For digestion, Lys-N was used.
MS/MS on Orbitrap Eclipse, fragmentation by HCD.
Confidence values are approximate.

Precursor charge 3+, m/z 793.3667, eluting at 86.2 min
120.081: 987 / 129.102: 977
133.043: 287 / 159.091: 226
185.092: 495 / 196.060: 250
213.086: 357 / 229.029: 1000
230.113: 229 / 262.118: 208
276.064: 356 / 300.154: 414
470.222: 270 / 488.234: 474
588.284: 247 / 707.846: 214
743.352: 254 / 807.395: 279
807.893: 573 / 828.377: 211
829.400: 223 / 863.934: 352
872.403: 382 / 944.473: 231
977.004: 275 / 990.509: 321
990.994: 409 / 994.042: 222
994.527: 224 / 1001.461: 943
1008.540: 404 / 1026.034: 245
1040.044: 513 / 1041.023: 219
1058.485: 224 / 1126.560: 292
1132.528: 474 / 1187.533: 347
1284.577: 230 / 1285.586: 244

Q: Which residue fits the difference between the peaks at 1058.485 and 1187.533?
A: Here the gap is 129.048, a match for glutamate (E) with its residue mass of 129.043.

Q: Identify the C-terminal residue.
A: It is proline (P).

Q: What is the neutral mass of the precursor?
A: Take the m/z, subtract 1.00728, multiply what remains by 3, and you get 2377.078 Da.

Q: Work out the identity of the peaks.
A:
230.11 → y2 +NP
488.23 → b4
743.35 → b7 +PGT
872.40 → b8 +E
1058.49 → b9 +W
1187.53 → b10 +E
707.85 → b12(2+) +KV
807.40 → b14(2+) +AQ
863.93 → b15(2+) +L
1001.46 → b17(2+) +C[Carbamidomethyl]D
213.09 → y2-NH3
185.09 → b3-H2O(2+)
470.22 → b4-H2O
262.12 → internal-FN
276.06 → internal-C[Carbamidomethyl]D
120.08 → imm. F
133.04 → imm. C(cam)
159.09 → imm. W

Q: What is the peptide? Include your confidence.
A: KEETPGTEWEKVAQLC[Carbamidomethyl]DFNP (99%)